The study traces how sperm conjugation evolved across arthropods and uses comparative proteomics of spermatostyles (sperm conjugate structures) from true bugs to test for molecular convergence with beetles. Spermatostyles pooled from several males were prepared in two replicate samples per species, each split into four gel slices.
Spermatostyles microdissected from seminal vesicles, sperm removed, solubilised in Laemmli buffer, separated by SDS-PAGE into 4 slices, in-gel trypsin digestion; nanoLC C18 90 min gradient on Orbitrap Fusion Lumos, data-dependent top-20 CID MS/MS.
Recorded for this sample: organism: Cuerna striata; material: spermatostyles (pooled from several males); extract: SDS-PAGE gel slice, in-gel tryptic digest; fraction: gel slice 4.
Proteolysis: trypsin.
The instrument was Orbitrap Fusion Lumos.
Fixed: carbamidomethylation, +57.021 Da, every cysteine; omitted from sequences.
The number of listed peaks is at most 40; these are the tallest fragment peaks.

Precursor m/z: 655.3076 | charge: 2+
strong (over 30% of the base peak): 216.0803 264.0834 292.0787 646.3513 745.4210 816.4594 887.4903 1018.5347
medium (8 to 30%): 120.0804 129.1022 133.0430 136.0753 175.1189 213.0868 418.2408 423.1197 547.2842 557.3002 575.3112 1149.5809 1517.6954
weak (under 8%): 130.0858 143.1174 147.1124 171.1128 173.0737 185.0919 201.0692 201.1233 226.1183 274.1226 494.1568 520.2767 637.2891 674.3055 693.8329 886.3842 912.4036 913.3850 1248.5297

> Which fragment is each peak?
{"y1 +R": 175.1189, "y4 +ATA": 418.2408, "y5 +E": 547.2842, "y6 +V": 646.3513, "y7 +V": 745.4210, "y8 +A": 816.4594, "y9 +A": 887.4903, "y10 +M": 1018.5347, "y11 +M": 1149.5809, "b2 +CM": 292.0787, "b3 +M": 423.1197, "b4 +A": 494.1568, "a1": 133.0430, "a2": 264.0834, "int. AV-CO": 143.1174, "int. AV": 171.1128, "int. MAA": 274.1226}

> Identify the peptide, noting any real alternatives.
CMMAAVVEATAR
Match confidence: 99%

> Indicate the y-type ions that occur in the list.
y1, y4, y5, y6, y7, y8, y9, y10 and y11.